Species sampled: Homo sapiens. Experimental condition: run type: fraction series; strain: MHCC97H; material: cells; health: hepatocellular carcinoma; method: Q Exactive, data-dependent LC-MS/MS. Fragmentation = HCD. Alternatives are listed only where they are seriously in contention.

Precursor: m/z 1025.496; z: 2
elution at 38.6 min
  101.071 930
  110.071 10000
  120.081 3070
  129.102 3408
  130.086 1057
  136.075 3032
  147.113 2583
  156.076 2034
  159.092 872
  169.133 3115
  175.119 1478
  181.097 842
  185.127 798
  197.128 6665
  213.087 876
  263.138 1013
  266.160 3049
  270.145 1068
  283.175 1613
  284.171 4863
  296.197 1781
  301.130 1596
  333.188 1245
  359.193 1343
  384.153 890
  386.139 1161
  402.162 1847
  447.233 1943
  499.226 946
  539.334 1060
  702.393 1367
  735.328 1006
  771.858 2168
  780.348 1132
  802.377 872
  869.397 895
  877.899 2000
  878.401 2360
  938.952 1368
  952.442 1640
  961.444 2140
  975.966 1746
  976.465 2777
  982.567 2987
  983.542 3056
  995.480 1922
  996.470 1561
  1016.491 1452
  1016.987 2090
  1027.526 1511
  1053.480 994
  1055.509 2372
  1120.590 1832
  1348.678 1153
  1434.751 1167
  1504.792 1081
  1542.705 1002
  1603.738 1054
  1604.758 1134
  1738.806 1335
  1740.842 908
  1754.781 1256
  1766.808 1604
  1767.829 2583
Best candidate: VPVPDERFDFLC[Carbamidomethyl]QYHK
Chance of being right: 0.99
Monoisotopic mass: 2048.9778 Da | Protein match: Obg-like ATPase 1 (OLA1, Q9NTK5) | Position in protein: 64-79 | Species: Homo sapiens | Residues whose order the peaks leave open: P4-D5, E6-D9, F10-L11, C12-Q13
Fragment matches: 110.071 = imm. H, 197.128 = b2+, 284.171 = y2+, 129.102 = y1-H2O+, 169.133 = a2+, 120.081 = imm. F, 266.160 = y2-H2O+, 136.075 = imm. Y, 976.465 = y15++ M+1, 147.113 = y1+, 1055.509 = b9+, 878.401 = y13++ M+1, 771.858 = y11++, 1016.987 = parent-NH3++, 877.899 = y13++, 447.233 = y3+, 995.480 = y7+, 296.197 = b3+, 975.966 = y15++, 952.442 = b15++, 1766.808 = b14+, 301.130 = int(YH), 1016.491 = parent-H2O++, 1754.781 = y13+, 130.086 = y1-NH3+, 1603.738 = b13+, 735.328 = y5+, 1542.705 = y11+, 101.071 = imm. Q, 869.397 = y13-NH3++, 213.087 = int(PD), 802.377 = b13++